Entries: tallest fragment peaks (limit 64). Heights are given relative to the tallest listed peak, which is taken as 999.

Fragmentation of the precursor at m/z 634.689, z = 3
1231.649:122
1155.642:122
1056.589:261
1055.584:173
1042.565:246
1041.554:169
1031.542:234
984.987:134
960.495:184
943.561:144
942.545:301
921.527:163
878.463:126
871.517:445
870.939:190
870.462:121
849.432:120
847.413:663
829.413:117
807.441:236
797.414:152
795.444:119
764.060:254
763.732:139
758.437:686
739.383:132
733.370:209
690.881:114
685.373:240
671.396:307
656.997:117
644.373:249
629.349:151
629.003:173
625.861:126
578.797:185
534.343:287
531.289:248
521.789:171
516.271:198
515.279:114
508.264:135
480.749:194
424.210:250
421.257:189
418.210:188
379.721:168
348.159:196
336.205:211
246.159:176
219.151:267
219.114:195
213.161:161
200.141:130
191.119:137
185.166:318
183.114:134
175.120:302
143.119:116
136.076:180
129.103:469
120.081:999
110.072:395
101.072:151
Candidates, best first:
* FRQDSVNLALSHLFVR (firm)
Modifications: none
Elemental formula: C86H136N26O23
Calculated mass: 1901.0272 Da
Bonds covered: 9 of 15
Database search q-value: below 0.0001
Measured neutral mass: 1901.045 Da
Order not shown by the fragments: F1-V6, F14-V15
Marked peaks: immonium Q 101.072, immonium H 110.072, immonium F 120.081, y(1) 175.120, y(5)(2+) 336.205, y(6)(2+) 379.721, y(3) 421.257, b(7)(2+) 424.210, b(8)(2+) 480.749, b(9)(2+) 516.271, y(4) 534.343, p-17(3+) 629.003, y(5) 671.396, b(6) 733.370, y(6) 758.437, b(7)-18 829.413, b(7) 847.413, y(7) 871.517, y(8) 942.545, b(8) 960.495, b(9) 1031.542, b(11) 1231.649

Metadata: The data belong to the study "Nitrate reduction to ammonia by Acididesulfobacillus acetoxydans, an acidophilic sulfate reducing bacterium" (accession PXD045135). Organism of origin: Acididesulfobacillus acetoxydans. The sample: strain: DSM 29876; material: cells; medium: anoxic basal medium with glycerol and yeast extract; time: mid-exponential phase; treatment: nitrate as electron acceptor (20 mM nitrate). Protease used: trypsin. Peptides were fragmented with HCD and the spectra were recorded on Orbitrap Exploris 480.